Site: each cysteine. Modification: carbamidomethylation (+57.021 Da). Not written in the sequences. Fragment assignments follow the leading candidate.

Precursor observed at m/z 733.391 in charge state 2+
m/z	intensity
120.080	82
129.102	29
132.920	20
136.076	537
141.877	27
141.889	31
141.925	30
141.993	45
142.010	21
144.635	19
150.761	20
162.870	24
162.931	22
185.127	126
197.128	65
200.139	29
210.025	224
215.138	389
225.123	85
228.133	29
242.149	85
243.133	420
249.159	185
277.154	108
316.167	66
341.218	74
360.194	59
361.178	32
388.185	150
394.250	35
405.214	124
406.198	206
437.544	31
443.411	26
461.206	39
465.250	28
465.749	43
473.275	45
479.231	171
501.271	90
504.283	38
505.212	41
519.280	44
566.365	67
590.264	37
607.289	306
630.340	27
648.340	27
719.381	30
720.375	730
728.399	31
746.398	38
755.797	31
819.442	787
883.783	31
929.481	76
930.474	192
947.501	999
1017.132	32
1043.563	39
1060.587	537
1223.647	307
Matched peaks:
| m/z | ion |
|---|---|
| 185.13 | y(1) |
| 316.17 | y(2) |
| 479.23 | y(3) |
| 607.29 | y(4) |
| 720.38 | y(5) |
| 819.44 | y(6) |
| 947.50 | y(7) |
| 1060.59 | y(8) |
| 1223.65 | y(9) |
| 243.13 | b(2) |
| 406.20 | b(3) |
| 519.28 | b(4) |
| 590.26 | y(4)-NH3 |
| 930.47 | y(7)-NH3 |
| 1043.56 | y(8)-NH3 |
| 225.12 | b(2)-H2O |
| 388.19 | b(3)-H2O |
| 501.27 | b(4)-H2O |
| 728.40 | b(6)-H2O |
| 215.14 | a(2) |
| 200.14 | int(QV-CO) |
| 228.13 | int(QV) |
| 242.15 | int(LQ) |
| 249.16 | int(LY-CO) |
| 277.15 | int(LY) |
| 341.22 | int(LQV) |
| 405.21 | int(YLQ) |
| 504.28 | int(YLQV) |
| 136.08 | imm. Y |
Possible identities: {"ELYLQVIQYMR[Label:13C(6)15N(4)]": "secure, 99%"}
Modifications: a heavy SILAC label on R11
Monoisotopic mass: 1464.7674 Da
Intensity explained: 83%
Observed mass: 1464.767 Da

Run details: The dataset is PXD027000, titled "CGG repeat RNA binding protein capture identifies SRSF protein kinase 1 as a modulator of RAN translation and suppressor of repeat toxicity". The analysed material came from Homo sapiens. Conditions of this sample: strain: HEK293T; material: cells; extract: FLAG pull-down of PP7-tagged RNA. Peptides were produced with trypsin as the protease. The instrument was Orbitrap Fusion, and the fragmentation method was HCD.